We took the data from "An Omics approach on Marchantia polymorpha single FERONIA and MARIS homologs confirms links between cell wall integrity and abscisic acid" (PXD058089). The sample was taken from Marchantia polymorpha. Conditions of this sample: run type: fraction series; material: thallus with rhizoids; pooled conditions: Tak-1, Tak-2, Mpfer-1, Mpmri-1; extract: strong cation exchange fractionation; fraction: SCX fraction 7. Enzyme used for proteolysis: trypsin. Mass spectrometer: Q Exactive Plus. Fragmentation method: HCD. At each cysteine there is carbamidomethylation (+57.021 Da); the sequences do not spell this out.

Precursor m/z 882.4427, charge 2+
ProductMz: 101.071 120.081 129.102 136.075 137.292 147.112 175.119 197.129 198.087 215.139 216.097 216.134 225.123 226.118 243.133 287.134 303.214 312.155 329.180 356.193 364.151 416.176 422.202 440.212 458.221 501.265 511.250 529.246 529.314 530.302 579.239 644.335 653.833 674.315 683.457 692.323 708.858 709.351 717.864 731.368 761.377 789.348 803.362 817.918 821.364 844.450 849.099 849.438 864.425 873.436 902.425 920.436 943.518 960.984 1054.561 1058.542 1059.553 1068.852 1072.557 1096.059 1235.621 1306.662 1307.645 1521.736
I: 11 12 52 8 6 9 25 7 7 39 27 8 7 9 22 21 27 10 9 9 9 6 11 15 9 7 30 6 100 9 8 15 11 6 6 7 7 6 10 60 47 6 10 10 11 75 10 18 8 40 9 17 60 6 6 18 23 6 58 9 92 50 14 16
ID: EISQAYEVLSDPEKR
Reliability: confident
PTMs: none; Monoisotopic mass: 1762.8737 Da; Mass error: -1.6 ppm; Intensity explained: 78%; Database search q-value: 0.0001; Protein: Uncharacterized protein (Mp_5g00390, A0AAF6BDF6); Protein's organism: Marchantia polymorpha; Neutral mass: 1762.871 Da; Order not fixed by the main ion series: P12-E13
What each peak is: y1 +R (175.119), y2 +K (303.214), y4 +PE (529.314), y5 +D (644.335), y6 +S (731.368), y7 +L (844.450), y8 +V (943.518), y9 +E (1072.557), y10 +Y (1235.621), y11 +A (1306.662), y11^2 (653.833), y12^2 +Q (717.864), y13 +S (1521.736), y13^2 (761.377), y14^2 +I (817.918), b2 +EI (243.133), b4 +SQ (458.221), b6 +AY (692.323), b7 +E (821.364), b8 +V (920.436), y9-H2O (1054.561), y12-H2O^2 (708.858), y12-NH3^2 (709.351), b2-H2O (225.123), b3-H2O (312.155), b4-H2O (440.212), b5-H2O (511.250), b6-H2O (674.315), b7-H2O (803.362), b8-H2O (902.425), a2 (215.139), parent-H2O^2 (873.436), int SQ-H2O (198.087), int SQ (216.097), int SQA (287.134), int ISQ (329.180), int AYE (364.151), Imm-Q (101.071), Imm-Y (136.075)